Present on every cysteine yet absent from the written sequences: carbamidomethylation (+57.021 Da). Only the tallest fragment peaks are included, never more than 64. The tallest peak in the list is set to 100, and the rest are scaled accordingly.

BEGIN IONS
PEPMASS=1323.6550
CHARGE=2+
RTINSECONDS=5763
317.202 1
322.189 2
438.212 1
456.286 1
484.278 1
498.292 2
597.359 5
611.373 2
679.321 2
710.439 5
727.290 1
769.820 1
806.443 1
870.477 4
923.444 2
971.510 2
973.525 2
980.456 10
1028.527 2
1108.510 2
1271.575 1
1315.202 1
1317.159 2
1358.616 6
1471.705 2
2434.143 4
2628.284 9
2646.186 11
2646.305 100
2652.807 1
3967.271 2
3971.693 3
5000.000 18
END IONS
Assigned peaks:
* 322.189 = y2
* 484.278 = b5
* 597.359 = b6
* 679.321 = y5
* 710.439 = b7
* 870.477 = b8
* 923.444 = y7
* 971.510 = b9
* 980.456 = y8
* 1028.527 = b10
* 1108.510 = y9
* 1271.575 = y10
* 1358.616 = y11
* 1471.705 = y12
* 2434.143 = y21
* 2646.305 = precursor
Proposed peptide: LVGDVLLCTGFLSYQGPFNQDFR [99%]
Modifications: only the fixed ones
Chemical formula: C121H180N30O35S
Calculated monoisotopic mass: 2645.2948 Da
Error: +0.2 ppm
Share of listed intensity explained: 72%
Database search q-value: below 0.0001
Stretches of unproven order: L1-V2, G3-V5, P17-F18, N19-D21, F22-R23

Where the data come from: Species: Adineta vaga. Sample details: material: whole animal soluble protein extract. Proteolysis was carried out with trypsin. Measurements were performed with timsTOF Pro as the instrument.